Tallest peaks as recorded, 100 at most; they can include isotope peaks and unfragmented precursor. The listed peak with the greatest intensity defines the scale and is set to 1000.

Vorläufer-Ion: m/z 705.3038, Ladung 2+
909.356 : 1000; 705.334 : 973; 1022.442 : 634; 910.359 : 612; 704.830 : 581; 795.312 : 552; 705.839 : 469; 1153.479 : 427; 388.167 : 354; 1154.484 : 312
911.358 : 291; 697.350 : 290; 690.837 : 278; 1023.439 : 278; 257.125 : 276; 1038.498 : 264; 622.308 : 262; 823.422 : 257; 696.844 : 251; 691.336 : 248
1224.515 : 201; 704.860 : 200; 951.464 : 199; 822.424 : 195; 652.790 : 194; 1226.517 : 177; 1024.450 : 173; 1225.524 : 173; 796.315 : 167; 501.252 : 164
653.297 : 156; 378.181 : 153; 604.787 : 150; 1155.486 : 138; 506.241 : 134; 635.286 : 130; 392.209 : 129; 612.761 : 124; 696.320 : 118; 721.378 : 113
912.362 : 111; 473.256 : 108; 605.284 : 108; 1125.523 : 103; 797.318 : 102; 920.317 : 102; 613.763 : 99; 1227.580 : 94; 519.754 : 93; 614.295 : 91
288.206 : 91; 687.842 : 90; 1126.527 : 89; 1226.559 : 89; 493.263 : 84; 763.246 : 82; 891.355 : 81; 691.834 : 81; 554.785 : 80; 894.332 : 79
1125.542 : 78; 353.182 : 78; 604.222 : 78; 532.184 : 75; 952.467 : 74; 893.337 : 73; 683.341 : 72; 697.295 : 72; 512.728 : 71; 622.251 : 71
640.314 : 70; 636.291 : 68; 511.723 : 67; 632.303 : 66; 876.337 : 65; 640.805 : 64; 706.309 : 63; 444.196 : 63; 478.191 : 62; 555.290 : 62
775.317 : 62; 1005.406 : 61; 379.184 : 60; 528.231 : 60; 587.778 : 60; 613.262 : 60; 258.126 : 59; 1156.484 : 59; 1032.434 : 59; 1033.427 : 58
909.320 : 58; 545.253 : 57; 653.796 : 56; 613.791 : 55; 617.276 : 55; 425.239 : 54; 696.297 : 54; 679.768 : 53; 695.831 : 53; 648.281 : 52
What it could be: {"NAAMINC[Carbamidomethyl]EQAC[Carbamidomethyl]K": "confident"}
Formula: C54H92N18O20S3
Monoisotopic mass: 1408.5897 Da
Explained intensity: 47%
Neutral mass: 1408.593 Da
Ions assigned:
| m/z | ion |
|---|---|
| 257.125 | b3 |
| 258.126 | b3 isotope |
| 378.181 | y3 |
| 379.184 | y3 isotope |
| 388.167 | b4 |
| 473.256 | a5 |
| 501.252 | b5 |
| 506.241 | y4 |
| 511.723 | y8²⁺ |
| 532.184 | internal NC[Carbamidomethyl]EQ |
| 612.761 | y10²⁺ |
| 613.262 | y10²⁺ isotope |
| 617.276 | y5-H2O |
| 635.286 | y5 |
| 636.291 | y5 isotope |
| 648.281 | y11²⁺ |
| 696.297 | p-H2O²⁺ |
| 775.317 | b7 |
| 795.312 | y6 |
| 796.315 | y6 isotope |
| 797.318 | y6 2nd isotope |
| 891.355 | y7-H2O |
| 909.356 | y7 |
| 910.359 | y7 isotope |
| 911.358 | y7 2nd isotope |
| 912.362 | y7 3rd isotope |
| 1005.406 | y8-NH3 |
| 1022.442 | y8 |
| 1023.439 | y8 isotope |
| 1024.450 | y8 2nd isotope |
| 1032.434 | b9 |
| 1153.479 | y9 |
| 1154.484 | y9 isotope |
| 1155.486 | y9 2nd isotope |
| 1156.484 | y9 3rd isotope |
| 1224.515 | y10 |
| 1225.524 | y10 isotope |
| 1226.517 | y10 2nd isotope |

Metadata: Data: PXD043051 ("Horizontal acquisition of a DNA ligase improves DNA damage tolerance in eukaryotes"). The biological source of the sample is Adineta vaga. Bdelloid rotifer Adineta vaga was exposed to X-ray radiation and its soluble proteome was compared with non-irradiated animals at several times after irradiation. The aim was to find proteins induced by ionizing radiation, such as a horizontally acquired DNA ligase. The sample: material: whole animal soluble protein extract. Cleaved with trypsin. Recorded on timsTOF Pro.